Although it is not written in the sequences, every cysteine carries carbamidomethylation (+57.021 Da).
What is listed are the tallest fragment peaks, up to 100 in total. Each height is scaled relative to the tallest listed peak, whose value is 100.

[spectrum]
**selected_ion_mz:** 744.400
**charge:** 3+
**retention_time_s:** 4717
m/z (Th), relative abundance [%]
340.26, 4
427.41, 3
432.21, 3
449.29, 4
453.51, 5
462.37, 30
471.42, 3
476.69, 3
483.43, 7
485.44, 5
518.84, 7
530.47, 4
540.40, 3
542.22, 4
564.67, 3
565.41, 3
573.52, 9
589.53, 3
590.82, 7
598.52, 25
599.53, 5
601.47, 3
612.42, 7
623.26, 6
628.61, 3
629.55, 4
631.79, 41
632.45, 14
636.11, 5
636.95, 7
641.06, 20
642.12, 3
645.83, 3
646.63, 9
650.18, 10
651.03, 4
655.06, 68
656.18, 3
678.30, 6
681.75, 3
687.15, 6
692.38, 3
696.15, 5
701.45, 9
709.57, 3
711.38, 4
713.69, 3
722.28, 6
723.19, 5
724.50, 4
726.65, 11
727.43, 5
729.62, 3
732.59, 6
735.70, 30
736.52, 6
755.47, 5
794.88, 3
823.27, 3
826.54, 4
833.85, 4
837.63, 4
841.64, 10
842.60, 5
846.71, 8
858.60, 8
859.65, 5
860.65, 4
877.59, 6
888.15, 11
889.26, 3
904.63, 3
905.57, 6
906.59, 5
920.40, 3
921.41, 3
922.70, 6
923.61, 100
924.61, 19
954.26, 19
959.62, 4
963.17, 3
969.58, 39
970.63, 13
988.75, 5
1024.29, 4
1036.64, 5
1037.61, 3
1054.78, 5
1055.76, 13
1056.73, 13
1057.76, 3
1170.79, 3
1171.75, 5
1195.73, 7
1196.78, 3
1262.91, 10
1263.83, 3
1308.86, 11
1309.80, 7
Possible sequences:
- TNHIVLYQPEIPANTGNIAR[Label:13C(6)15N(4)] (99%)
PTMs: a heavy SILAC label on R20
Explained intensity: 48%
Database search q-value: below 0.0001
Precursor neutral mass: 2230.178 Da
Residues the ladder does not order: T1-V5, L6-Y7, P9-E10, N14-T15, N17-R20
Assigned peaks: 462.37 y(9)^2+; 483.43 y(4); 540.40 y(5); 565.41 b(5); 598.52 b(10)^2+; 631.79 y(12)^2+; 655.06 b(11)^2+; 755.47 y(7); 826.54 y(8); 841.64 b(7); 842.60 b(7) M+1; 923.61 y(9); 924.61 y(9) M+1; 969.58 b(8); 970.63 b(8) M+1; 1036.64 y(10); 1037.61 y(10) M+1; 1195.73 b(10); 1196.78 b(10) M+1; 1262.91 y(12); 1263.83 y(12) M+1; 1308.86 b(11); 1309.80 b(11) M+1

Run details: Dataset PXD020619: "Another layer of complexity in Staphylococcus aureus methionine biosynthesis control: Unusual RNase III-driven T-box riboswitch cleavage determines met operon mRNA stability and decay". Taxon: Staphylococcus aureus subsp. aureus str. Newman. Digest: trypsin. Method used for fragmentation: CID. The fragment scans are low resolution (about ±0.5 m/z).